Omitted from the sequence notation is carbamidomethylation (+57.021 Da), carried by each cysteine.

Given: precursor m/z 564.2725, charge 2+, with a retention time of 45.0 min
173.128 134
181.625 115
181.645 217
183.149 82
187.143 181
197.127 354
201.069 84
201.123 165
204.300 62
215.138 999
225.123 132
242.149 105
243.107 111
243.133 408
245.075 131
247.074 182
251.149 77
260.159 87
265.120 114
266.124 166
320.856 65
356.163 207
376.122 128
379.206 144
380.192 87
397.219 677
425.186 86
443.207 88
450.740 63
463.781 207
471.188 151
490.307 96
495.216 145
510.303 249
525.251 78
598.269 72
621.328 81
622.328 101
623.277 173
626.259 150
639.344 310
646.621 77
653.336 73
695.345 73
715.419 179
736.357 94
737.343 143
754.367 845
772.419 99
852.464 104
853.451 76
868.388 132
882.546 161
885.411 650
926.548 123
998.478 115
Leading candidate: ELMDEIHQL (99%)
PTMs: none
Calculated monoisotopic mass: 1126.5329 Da
Precursor mass error: -2.1 ppm
Explained intensity: 64%
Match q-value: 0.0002
Source protein: Hexokinase-1 (HXK1, P04806)
Position in protein: 22-30
Protein's organism: Saccharomyces cerevisiae
Stretches of unproven order: Q8-L9
Peak labels: 260.159 is y2+ | 397.219 is y3+ | 510.303 is y4+ | 639.344 is y5+ | 754.367 is y6+ | 885.411 is y7+ | 443.207 is y7++ | 998.478 is y8+ | 243.133 is b2+ | 868.388 is b7+ | 242.149 is y2-H2O+ | 379.206 is y3-H2O+ | 380.192 is y3-NH3+ | 621.328 is y5-H2O+ | 622.328 is y5-NH3+ | 736.357 is y6-H2O+ | 737.343 is y6-NH3+ | 225.123 is b2-H2O+ | 356.163 is b3-H2O+ | 471.188 is b4-H2O+ | 215.138 is a2+ | 245.075 is int DE | 247.074 is int MD | 251.149 is int IH | 266.124 is int HQ | 495.216 is int DEIH

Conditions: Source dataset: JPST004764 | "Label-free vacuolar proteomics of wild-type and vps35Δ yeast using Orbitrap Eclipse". The analysed material came from Saccharomyces cerevisiae. Vacuole isolation from stationary-phase cells; digestion with the Preomics iST kit; label-free DDA on an Orbitrap Eclipse with FAIMS (-45/-65 V); Proteome Discoverer search against UniProt yeast, 1% FDR. Experimental condition: strain: BY4741; material: isolated vacuoles; genotype: wild type; time: stationary phase. Digested with trypsin. The measurements used Orbitrap Eclipse as the mass spectrometer and HCD for fragmentation.